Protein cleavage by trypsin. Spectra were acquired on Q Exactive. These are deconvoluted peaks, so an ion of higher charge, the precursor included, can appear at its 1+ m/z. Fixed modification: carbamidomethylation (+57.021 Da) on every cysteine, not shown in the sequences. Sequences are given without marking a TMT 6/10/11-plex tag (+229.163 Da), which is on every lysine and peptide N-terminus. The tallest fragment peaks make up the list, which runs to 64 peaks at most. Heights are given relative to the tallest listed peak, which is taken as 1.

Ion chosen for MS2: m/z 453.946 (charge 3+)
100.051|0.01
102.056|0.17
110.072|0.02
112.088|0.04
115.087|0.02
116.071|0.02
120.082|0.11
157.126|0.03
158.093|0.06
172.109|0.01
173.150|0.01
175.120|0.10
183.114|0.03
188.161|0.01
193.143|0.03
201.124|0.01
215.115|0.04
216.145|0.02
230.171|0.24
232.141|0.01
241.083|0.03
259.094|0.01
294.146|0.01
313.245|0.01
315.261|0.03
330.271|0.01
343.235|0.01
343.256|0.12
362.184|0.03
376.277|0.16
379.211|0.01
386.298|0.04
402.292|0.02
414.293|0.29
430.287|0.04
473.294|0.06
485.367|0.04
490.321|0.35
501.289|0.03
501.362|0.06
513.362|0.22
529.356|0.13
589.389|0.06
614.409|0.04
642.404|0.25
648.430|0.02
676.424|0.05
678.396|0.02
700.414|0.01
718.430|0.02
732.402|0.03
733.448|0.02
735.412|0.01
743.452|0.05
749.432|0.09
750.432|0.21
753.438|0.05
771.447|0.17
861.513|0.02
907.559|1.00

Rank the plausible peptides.
- LAVEEVNK (99%)

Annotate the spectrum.
490.321: y2 | 414.293: b2 | 642.404: b4 | 230.171: tag ion | 513.362: b3 | 102.056: imm(E) | 771.447: b5 | 376.277: y1 | 343.256: b1 | 589.389: y3 | 473.294: y2-NH3 | 753.438: b5-H2O | 743.452: a5 | 386.298: a2 | 614.409: a4 | 485.367: a3 | 315.261: a1 | 718.430: y4 | 700.414: y4-H2O

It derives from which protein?
ABC-type transporter, periplasmic component: HAAT family (livK2, Q0K7B6), residues 75 to 82.

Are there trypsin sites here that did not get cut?
Missed sites: 0.

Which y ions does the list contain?
y1, y2, y3 and y4.

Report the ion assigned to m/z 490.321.
For m/z 490.321, the assignment is y2: the last 2 residues (NK), charge 1+.